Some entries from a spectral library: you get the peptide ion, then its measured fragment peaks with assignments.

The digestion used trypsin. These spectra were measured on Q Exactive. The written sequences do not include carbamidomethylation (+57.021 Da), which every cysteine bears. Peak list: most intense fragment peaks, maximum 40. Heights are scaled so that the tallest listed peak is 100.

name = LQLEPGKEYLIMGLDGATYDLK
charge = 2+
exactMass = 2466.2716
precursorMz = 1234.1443
129.1020 <25> y1-H2O
130.0860 <9> y1-NH3
131.1180 <15>
138.0545 <9>
147.1127 <13> y1
186.1235 <10> internal-GK
225.1230 <15> b2-NH3
242.1499 <100> b2
243.1336 <13> internal-LE
260.1968 <35> y2
283.1765 <39> internal-PGK
355.2341 <33> b3
371.1925 <10> internal-QLE
375.2238 <12> y3
380.1447 <14> internal-TYD
394.2076 <10>
412.2187 <15> internal-EPGK
456.1882 <8>
484.2759 <14> b4
538.2865 <10> y4
575.2830 <9> internal-PGKEY
639.3354 <22> y5
688.3672 <31> internal-PGKEYL
767.3928 <47> y7
801.4490 <35>
882.4236 <13> y8
932.4913 <15>
992.5088 <9> y18(2+)
993.0059 <16> y18(2+) 13C
1052.5276 <28> y10
1102.6021 <12>
1183.5680 <31> y11
1217.6289 <13>
1296.6526 <20> y12
1940.1023 <9>
1984.0123 <27> y18
2024.2196 <9>
2151.1592 <10>
2208.0845 <11> b20
2210.1465 <9>
$$$$
Match confidence: 99%

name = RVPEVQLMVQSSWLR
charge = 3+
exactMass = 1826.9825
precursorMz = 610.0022
157.0973 <19>
175.1190 <23> y1
183.1493 <65>
185.0921 <100>
203.1211 <10>
211.1442 <54>
228.1343 <11> internal-VQ
270.1813 <10>
291.1736 <14> b5(2+)
298.1761 <10>
310.2122 <13>
355.2030 <21> b6(2+)
379.7006 <9> y6-H2O(2+)
395.2280 <13>
411.7448 <12> b7(2+)
474.2834 <11> y3
482.2722 <61> b4
517.2763 <13>
532.2879 <23>
561.3159 <16> y4
581.3404 <34> b5
648.3461 <53> y5
681.4049 <12> a6
709.3988 <89> b6
758.3950 <10> y6-H2O
759.3797 <14> y6-NH3
776.4047 <68> y6
794.4882 <30> a7
822.4827 <56> b7
875.4733 <64> y7
925.5274 <16> a8
936.4953 <12> b8-NH3
953.5238 <40> b8
1006.5137 <33> y8
1024.5994 <11>
1033.5466 <27>
1119.5991 <18> y9
1120.5913 <20>
1221.6222 <14>
1320.6948 <11>
$$$$
Match confidence: 99%